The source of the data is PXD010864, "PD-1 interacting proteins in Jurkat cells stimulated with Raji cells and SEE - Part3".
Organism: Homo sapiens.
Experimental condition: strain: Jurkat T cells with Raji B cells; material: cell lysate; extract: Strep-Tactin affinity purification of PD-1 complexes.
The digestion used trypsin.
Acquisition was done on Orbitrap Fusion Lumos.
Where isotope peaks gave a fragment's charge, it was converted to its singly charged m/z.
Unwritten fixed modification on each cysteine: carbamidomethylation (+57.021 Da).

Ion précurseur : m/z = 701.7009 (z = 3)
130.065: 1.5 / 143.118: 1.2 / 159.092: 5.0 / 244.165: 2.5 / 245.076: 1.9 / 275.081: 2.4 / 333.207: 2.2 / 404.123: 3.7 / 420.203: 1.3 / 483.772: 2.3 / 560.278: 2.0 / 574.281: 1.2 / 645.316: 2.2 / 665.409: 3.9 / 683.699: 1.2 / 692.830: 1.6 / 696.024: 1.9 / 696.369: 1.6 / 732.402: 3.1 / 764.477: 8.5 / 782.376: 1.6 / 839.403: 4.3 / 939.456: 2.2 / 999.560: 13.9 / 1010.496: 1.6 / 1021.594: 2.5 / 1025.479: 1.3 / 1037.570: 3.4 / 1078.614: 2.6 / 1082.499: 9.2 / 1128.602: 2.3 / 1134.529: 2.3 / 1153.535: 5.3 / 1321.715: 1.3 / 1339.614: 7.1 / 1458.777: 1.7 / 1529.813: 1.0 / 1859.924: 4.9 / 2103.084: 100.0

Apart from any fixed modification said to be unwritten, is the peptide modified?
The answer is no.

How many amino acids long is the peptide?
The peptide is 19 residues long.

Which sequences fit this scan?
  RIPVQAVWAGWGHASENPK (confidence 0.99)

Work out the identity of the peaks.
159.092: imm(W), 244.165: y2, 333.207: b6++, 420.203: y8++, 574.281: y5, 645.316: y6, 665.409: b6, 696.024: precursor-NH3+++, 764.477: b7, 782.376: y7, 839.403: y8, 1021.594: b9, 1025.479: y9, 1078.614: b10, 1082.499: y10, 1153.535: y11, 1321.715: b12, 1339.614: y12, 1458.777: b13, 1529.813: b14, 1859.924: b17, 2103.084: precursor

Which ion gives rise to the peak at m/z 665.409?
m/z 665.409 = b6; the first 6 residues (RIPVQA), charge 1+.

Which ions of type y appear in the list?
y2, y5, y6, y7, y8, y9, y10, y11 and y12.